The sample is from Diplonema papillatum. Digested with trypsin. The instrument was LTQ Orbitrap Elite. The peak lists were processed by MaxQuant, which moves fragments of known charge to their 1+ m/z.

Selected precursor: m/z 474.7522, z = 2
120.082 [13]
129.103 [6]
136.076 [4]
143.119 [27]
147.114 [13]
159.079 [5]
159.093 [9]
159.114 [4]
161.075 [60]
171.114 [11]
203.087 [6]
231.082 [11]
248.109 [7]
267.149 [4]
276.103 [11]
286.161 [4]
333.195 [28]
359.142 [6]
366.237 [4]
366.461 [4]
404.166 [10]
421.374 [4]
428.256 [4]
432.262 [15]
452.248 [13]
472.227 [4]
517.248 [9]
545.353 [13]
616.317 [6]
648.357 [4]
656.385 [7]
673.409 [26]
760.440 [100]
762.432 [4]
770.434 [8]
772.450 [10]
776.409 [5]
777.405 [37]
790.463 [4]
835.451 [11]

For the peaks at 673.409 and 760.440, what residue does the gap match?
Here the gap is 87.031, a match for serine (S) with its residue mass of 87.032.

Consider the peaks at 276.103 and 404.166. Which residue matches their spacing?
The gap amounts to 128.063; the matching residue is glutamine (Q) at residue mass 128.059.

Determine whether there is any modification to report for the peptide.
Yes. Mods: carbamidomethylation on the N-terminus.

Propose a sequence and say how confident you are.
[+57.0215]-MSQLVWK
Confidence: 85%
Also possible: M[+57.0215]SQLVWK (5%)
Same sequence; the site is what is uncertain.

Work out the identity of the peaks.
* 147.11 = y1
* 333.20 = y2
* 432.26 = y3
* 545.35 = y4
* 673.41 = y5
* 760.44 = y6
* 276.10 = b2
* 404.17 = b3
* 517.25 = b4
* 616.32 = b5
* 129.10 = y1-H2O
* 656.39 = y5-NH3
* 161.08 = a1
* 248.11 = a2
* 428.26 = int(SQLV)
* 159.09 = immonium W